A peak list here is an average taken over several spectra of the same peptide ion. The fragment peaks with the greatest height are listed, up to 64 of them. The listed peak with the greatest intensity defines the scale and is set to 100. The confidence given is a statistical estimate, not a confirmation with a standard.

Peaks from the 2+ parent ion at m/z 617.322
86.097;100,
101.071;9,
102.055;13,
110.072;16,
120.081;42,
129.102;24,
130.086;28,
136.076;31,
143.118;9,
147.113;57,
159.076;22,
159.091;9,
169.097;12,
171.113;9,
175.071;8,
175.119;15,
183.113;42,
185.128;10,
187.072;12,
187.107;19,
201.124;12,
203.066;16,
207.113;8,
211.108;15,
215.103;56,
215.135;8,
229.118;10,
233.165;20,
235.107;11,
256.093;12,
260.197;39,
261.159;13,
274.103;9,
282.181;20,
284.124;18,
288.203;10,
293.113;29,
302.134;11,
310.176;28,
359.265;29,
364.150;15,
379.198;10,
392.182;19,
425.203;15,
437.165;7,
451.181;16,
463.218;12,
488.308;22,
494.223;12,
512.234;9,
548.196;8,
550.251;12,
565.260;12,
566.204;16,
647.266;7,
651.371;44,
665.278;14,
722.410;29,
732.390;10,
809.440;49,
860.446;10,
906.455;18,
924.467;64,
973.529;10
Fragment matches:
y1 +K: 147.113
y2 +I: 260.197
y3 +V: 359.265
y4 +E: 488.308
y5 +Y: 651.371
y6 +A: 722.410
y7 +S: 809.440
y8 +D: 924.467
b2 +Q[Gln->pyro-Glu]V: 211.108
b3 +V: 310.176
b4 +D: 425.203
b5 +S: 512.234
y1-18: 129.102
y1-17: 130.086
y8-18: 906.455
b5-18: 494.223
b6-18: 565.260
a2: 183.113
a3: 282.181
int(SA): 159.076
int(DS-28): 175.071
int(VD-28): 187.107
int(EV-28): 201.124
int(DS): 203.066
int(AY-28): 207.113
int(VD): 215.103
int(EV): 229.118
int(AY): 235.107
int(DSA-18): 256.093
int(DSA): 274.103
int(VDS-18): 284.124
int(YE): 293.113
int(VDS): 302.134
int(AYE): 364.150
int(YEV): 392.182
int(DSAY): 437.165
int(SAYE): 451.181
int(AYEV): 463.218
imm. L/I: 86.097
imm. E: 102.055
imm. Y: 136.076
Matches:
1. Q[Gln->pyro-Glu]VVDSAYEVIK, probability 99%
Mods: cyclisation to pyroglutamate on Q1; Chemical formula: C56H88N12O19; Calculated monoisotopic mass: 1232.6289 Da; Share of listed intensity explained: 78%; Cleavages seen: 9 of 10; Protein match: L-lactate dehydrogenase A chain (Ldha, P06151); Protein positions: 233-243; Organism: Mus musculus; Stretches of unproven order: Q1-V2

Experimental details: The sample was obtained from Mus musculus. Peptides were fragmented with HCD.